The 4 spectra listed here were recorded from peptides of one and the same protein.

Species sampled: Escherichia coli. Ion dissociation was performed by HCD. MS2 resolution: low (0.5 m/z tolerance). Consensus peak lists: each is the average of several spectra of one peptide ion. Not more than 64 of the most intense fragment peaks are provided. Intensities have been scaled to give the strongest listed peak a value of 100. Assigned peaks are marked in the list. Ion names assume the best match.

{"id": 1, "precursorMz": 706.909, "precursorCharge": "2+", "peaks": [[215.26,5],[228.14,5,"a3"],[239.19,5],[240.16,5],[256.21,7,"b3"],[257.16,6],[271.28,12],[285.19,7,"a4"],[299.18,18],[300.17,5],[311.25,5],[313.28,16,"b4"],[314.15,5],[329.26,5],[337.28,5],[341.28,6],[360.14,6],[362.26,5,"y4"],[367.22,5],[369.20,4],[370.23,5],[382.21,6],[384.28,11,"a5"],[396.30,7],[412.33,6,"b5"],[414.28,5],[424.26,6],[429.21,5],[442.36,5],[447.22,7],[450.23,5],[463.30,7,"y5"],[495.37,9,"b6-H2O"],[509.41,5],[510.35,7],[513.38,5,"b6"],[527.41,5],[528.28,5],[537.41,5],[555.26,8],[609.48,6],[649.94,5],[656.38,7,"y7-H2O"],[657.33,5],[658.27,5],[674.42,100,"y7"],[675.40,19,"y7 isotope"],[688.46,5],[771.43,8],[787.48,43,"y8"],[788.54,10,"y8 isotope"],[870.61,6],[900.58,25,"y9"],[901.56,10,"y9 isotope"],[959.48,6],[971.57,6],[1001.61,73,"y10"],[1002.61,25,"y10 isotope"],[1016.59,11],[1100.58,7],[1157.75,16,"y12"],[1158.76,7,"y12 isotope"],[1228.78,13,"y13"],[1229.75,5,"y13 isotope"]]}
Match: IAAGVTLLPNTSGAK
ID confidence: very strong

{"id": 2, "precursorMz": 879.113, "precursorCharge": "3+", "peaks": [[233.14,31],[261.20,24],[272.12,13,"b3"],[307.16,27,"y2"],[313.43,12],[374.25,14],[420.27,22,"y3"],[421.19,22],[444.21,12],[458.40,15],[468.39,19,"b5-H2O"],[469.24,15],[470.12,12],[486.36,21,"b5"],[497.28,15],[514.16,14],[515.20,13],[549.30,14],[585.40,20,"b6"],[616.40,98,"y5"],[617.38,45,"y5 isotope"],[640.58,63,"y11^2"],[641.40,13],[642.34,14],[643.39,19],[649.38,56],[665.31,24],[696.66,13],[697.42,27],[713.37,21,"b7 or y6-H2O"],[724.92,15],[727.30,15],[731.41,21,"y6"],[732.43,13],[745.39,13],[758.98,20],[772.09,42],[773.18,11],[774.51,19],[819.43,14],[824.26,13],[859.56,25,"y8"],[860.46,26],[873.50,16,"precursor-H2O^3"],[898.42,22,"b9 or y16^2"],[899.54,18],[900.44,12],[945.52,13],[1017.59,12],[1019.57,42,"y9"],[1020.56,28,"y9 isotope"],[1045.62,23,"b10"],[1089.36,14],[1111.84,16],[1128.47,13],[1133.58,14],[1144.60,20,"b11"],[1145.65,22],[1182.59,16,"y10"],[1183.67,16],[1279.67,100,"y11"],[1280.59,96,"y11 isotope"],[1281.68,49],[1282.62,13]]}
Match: AAETLVQQGFVVLPYC(cam)GADPVLC(cam)K
ID confidence: very strong

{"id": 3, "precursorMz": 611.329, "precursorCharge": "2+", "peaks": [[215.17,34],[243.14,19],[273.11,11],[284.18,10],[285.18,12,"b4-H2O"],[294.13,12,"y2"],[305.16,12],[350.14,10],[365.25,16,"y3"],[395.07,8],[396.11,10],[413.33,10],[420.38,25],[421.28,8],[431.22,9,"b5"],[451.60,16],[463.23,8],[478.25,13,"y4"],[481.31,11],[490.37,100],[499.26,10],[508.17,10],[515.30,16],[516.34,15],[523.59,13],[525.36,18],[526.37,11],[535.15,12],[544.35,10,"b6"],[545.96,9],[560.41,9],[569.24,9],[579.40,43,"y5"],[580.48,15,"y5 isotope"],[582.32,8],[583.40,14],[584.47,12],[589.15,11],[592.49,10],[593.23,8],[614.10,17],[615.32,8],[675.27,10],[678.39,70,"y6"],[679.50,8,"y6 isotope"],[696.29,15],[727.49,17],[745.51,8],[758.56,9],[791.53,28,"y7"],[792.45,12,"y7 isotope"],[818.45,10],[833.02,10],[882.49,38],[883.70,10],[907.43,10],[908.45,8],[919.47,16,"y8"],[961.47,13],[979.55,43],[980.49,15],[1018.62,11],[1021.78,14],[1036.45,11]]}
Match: ASGSQLVTLAM(ox)K
ID confidence: very strong

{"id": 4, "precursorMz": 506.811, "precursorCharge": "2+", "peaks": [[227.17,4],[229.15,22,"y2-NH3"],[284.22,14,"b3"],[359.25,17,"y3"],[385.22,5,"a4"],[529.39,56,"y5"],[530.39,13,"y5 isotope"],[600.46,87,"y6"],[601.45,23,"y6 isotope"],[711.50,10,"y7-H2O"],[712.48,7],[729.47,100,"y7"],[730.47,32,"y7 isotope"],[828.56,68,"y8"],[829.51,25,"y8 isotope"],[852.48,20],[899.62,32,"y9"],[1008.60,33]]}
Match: LAVEAGLLAR
ID confidence: very strong

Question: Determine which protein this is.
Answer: Thiazole synthase (thiG, P30139).

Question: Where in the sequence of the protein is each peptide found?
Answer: ASGSQLVTLAMK (32-43), IAAGVTLLPNTSGAK (59-73), AAETLVQQGFVVLPYCGADPVLCK (115-138), LAVEAGLLAR (222-231).

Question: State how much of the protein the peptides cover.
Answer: 24% coverage, from 61 of 256 residues.